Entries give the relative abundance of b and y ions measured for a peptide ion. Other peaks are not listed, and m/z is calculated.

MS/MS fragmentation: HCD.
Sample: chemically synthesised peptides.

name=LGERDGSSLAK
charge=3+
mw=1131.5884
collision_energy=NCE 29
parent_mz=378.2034
MZ	abundance (%)	label
147.113	20.0	y1
171.113	2.0	b2
218.150	16.0	y2
417.227	2.0	y8++
418.266	1.0	y4
481.749	8.0	y9++
510.259	100.0	y10++
562.320	2.0	y6
802.369	20.0	b8

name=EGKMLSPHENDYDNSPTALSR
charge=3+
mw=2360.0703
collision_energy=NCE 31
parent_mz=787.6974
MZ	abundance (%)	label
175.119	13.0	y1
187.071	2.0	b2
262.151	14.0	y2
315.166	8.0	b3
322.690	19.0	y6++
375.235	10.0	y3
440.721	5.0	b8++
446.207	19.0	b4
446.272	18.0	y4
505.242	3.0	b9++
547.320	19.0	y5
559.291	7.0	b5
562.264	2.0	b10++
619.786	4.0	y11++
644.373	100.0	y6
646.323	6.0	b6
701.309	2.0	b12++
731.405	34.0	y7
741.329	3.0	y13++
743.376	3.0	b7
758.822	3.0	b13++
809.858	32.0	y14++
815.844	3.0	b14++
845.448	45.0	y8
858.385	36.0	y15++
880.435	2.0	b8
901.901	10.0	y16++
958.410	6.0	b17++
960.474	30.0	y9
1023.963	10.0	y18++
1123.538	21.0	y10
1238.565	12.0	y11
1352.608	18.0	y12
1481.650	14.0	y13
1516.637	2.0	b13
1618.709	2.0	y14

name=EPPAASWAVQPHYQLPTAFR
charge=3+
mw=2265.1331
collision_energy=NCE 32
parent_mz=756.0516
MZ	abundance (%)	label
175.119	10.0	y1
227.103	10.0	b2
466.230	1.0	b5
494.272	2.0	y4
566.799	19.0	y9++
591.325	40.0	y5
615.325	48.0	y10++
679.354	6.0	y11++
704.409	14.0	y6
728.888	13.0	y12++
764.407	25.0	y13++
832.468	20.0	y7
857.447	23.0	y14++
900.963	32.0	y15++
936.481	16.0	y16++
972.000	14.0	y17++
995.531	29.0	y8
1020.526	31.0	y18++
1229.643	100.0	y10
1357.701	19.0	y11
1456.770	8.0	y12
1527.807	3.0	y13

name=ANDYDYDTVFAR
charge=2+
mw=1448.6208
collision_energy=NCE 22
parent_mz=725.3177
MZ	abundance (%)	label
175.119	8.0	y1
186.087	31.0	b2
246.156	16.0	y2
301.114	64.0	b3
393.224	39.0	y3
464.178	16.0	b4
492.293	9.0	y4
579.205	19.0	b5
593.341	18.0	y5
689.799	9.0	y11++
708.367	57.0	y6
742.268	6.0	b6
871.431	66.0	y7
986.458	100.0	y8
1149.521	52.0	y9
1264.548	44.0	y10

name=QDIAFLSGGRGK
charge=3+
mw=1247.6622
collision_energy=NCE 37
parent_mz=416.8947
MZ	abundance (%)	label
147.113	2.0	y1
204.134	4.0	y2
237.643	4.0	y5++
244.093	12.0	b2
281.159	8.0	y6++
337.701	3.0	y7++
357.177	9.0	b3
417.257	6.0	y4
428.214	6.0	b4
474.278	37.0	y5
561.310	100.0	y6
674.394	24.0	y7
821.463	4.0	y8
892.500	2.0	y9

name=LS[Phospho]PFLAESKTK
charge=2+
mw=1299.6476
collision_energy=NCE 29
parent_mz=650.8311
MZ	abundance (%)	label
147.113	9.0	y1
248.160	27.0	y2
281.090	36.0	b2
376.255	5.0	y3
462.263	4.0	y8++
463.287	29.0	y4
510.790	94.0	y9++
525.211	6.0	b4
592.330	31.0	y5
594.289	10.0	y10++
663.367	100.0	y6
776.451	67.0	y7
923.520	53.0	y8
1020.572	58.0	y9

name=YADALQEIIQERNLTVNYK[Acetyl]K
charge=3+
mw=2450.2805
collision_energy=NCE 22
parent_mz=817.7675
MZ	abundance (%)	label
147.113	2.0	y1
235.108	45.0	b2
350.135	28.0	b3
421.172	32.0	b4
534.256	36.0	b5
589.338	6.0	y9++
653.859	9.0	y10++
662.314	6.0	b6
717.889	32.0	y11++
772.889	5.0	b13++
774.431	33.0	y12++
791.357	6.0	b7
794.441	13.0	y6
830.973	23.0	y13++
895.494	34.0	y14++
904.441	5.0	b8
959.523	100.0	y15++
1016.065	57.0	y16++
1051.584	18.0	y17++
1109.097	52.0	y18++
1144.616	4.0	y19++

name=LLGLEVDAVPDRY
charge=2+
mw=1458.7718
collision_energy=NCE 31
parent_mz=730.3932
MZ	abundance (%)	label
182.081	2.0	y1
227.175	41.0	b2
284.197	81.0	b3
338.182	22.0	y2
397.281	8.0	b4
453.209	2.0	y3
526.324	9.0	b5
550.262	100.0	y4
625.392	4.0	b6
649.330	24.0	y5
720.367	57.0	y6
740.419	2.0	b7
811.456	3.0	b8
835.394	76.0	y7
934.463	57.0	y8
1063.505	57.0	y9
1176.589	8.0	y10
1233.611	64.0	y11
1346.695	3.0	y12

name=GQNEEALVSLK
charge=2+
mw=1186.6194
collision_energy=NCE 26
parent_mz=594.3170
MZ	abundance (%)	label
147.113	14.0	y1
186.087	100.0	b2
260.197	10.0	y2
300.130	14.0	b3
347.229	72.0	y3
429.173	10.0	b4
446.297	29.0	y4
501.777	12.0	y9++
558.215	3.0	b5
559.381	22.0	y5
565.806	4.0	y10++
629.253	2.0	b6
630.419	39.0	y6
742.337	3.0	b7
759.461	48.0	y7
841.405	4.0	b8
888.504	28.0	y8
1002.547	95.0	y9

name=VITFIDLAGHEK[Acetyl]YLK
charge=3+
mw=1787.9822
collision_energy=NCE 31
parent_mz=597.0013
MZ	abundance (%)	label
147.113	18.0	y1
213.160	42.0	b2
260.197	9.0	y2
314.207	9.0	b3
423.260	8.0	y3
458.748	6.0	y7++
494.267	9.0	y8++
550.809	20.0	y9++
593.366	13.0	y4
608.322	40.0	y10++
664.864	52.0	y11++
722.408	12.0	y5
738.398	30.0	y12++
788.922	100.0	y13++
845.464	11.0	y14++
859.467	13.0	y6
916.489	61.0	y7
987.526	53.0	y8
1100.610	20.0	y9
1215.637	44.0	y10
1328.721	17.0	y11